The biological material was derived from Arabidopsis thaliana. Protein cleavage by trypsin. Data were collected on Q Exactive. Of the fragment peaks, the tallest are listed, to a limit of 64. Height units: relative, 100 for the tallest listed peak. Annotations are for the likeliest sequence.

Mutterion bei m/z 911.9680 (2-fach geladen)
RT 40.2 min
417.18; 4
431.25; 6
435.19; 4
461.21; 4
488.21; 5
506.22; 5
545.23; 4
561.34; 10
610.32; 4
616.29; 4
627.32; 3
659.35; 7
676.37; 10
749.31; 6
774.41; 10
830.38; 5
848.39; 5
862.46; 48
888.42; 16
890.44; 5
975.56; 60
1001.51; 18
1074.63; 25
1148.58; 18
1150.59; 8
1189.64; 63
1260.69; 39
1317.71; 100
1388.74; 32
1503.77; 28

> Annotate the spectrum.
y5 (561.34) | y6 +D (676.37) | y8 +SV (862.46) | y9 +L (975.56) | y10 +V (1074.63) | y11 +D (1189.64) | y12 +A (1260.69) | y13 +G (1317.71) | y13++ (659.35) | y14 +A (1388.74) | y15 +D (1503.77) | b4 (435.19) | b5 +A (506.22) | b8 +GAD (749.31) | b9 +V (848.39) | b4-H2O (417.18) | b5-H2O (488.21) | b6-H2O (545.23) | b9-H2O (830.38)

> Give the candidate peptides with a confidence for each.
1. AFTDAGADVLSVDSLVSR (secure, 99%)

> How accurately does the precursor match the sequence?
m/z calculated: 911.9627. Resulting error: +5.8 ppm.

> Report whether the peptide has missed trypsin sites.
None were missed.

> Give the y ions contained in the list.
y5, y6, y8, y9, y10, y11, y12, y13, y14 and y15.

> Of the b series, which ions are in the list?
b4, b5, b8 and b9.